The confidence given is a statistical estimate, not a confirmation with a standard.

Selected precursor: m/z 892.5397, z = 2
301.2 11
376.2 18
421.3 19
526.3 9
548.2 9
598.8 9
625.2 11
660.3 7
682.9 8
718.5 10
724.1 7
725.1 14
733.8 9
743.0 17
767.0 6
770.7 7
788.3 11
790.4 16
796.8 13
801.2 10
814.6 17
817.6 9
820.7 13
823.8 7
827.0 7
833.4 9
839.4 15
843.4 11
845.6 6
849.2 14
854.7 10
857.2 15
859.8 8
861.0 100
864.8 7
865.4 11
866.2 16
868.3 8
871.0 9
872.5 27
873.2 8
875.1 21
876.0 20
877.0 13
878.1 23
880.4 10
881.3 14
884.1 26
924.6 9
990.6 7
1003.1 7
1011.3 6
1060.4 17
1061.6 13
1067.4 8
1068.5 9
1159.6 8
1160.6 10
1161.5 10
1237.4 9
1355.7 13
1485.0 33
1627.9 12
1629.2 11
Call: (tmt)-APQVVAEAAK(ac)TAK(tmt) [99%]
Modifications: a TMT 6/10/11-plex tag on the N-terminus, acetylation on K10 and a TMT 6/10/11-plex tag on K13
Formula: C74[13C]8H140N18[15N]2O23
Precursor mass error: +2.2 ppm
Explained intensity: 12%
Bonds covered: 8 of 12
Species: Homo sapiens
Measured neutral mass: 1783.065 Da
Labelled peaks: 376.2 [y1], 548.2 [y3], 718.5 [y4], 1060.4 [y8], 1159.6 [y9], 301.2 [b1], 526.3 [b3], 625.2 [b4], 924.6 [b7]

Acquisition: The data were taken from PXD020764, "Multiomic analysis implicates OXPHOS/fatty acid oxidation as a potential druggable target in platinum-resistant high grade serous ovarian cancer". The sample originates from Homo sapiens. Cell lysates digested, acetyl-lysine peptides enriched with an antibody, TMT-10plex labelled with a pooled bridge channel, analysed by LC-MS/MS on an Orbitrap Fusion. Experimental condition: material: cells; health: high grade serous ovarian cancer; extract: acetyl-lysine peptide enrichment (acetylome); multiplexed conditions: cell line pairs (platinum-sensitive and resistant), carboplatin 8 h, 24 h or vehicle, plus bridge channel. Digested with trypsin. Peptides were fragmented with CID and the spectra were recorded on Orbitrap Fusion. Fragment m/z values are accurate only to about 0.5.